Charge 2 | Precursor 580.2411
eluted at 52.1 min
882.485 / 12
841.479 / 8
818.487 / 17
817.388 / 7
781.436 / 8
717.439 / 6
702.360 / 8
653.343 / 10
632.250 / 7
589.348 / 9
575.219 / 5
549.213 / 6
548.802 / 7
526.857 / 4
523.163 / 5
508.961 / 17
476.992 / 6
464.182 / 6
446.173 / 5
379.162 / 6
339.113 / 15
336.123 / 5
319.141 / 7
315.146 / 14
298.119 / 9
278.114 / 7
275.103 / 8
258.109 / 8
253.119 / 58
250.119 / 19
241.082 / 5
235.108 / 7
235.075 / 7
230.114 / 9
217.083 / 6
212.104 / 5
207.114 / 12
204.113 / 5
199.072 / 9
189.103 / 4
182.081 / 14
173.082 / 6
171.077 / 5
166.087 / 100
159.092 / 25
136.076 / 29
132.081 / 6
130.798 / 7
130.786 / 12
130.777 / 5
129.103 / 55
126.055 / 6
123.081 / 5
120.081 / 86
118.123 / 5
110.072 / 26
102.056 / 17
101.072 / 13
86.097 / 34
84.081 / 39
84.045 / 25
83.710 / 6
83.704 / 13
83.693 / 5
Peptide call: WQSM[+15.9949]TQESF, 0.99
PTMs: oxidation on M4
Matched intensity: 41%
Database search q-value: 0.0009
Protein's organism: Homo sapiens
Residues whose order the peaks leave open: W1-Q2, S3-M4, T5-E7
Assigned peaks:
y1: 166.087
y2: 253.119
b2: 315.146
b4: 549.213
y2-H2O: 235.108
b2-NH3: 298.119
b5-H2O: 632.250
int. SM[+15.9949]T: 336.123
int. QSM[+15.9949]T: 464.182
E-H2O immonium: 84.045
Q immonium: 101.072
E immonium: 102.056
F immonium: 120.081
W immonium: 159.092

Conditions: Species of origin: Homo sapiens. Recorded for this sample: material: leukemic blasts; clinical group: acute myeloid leukemia; extract: MHC class I peptides. Peptides analyzed as is, no protease digest. Data were collected on Q Exactive HF.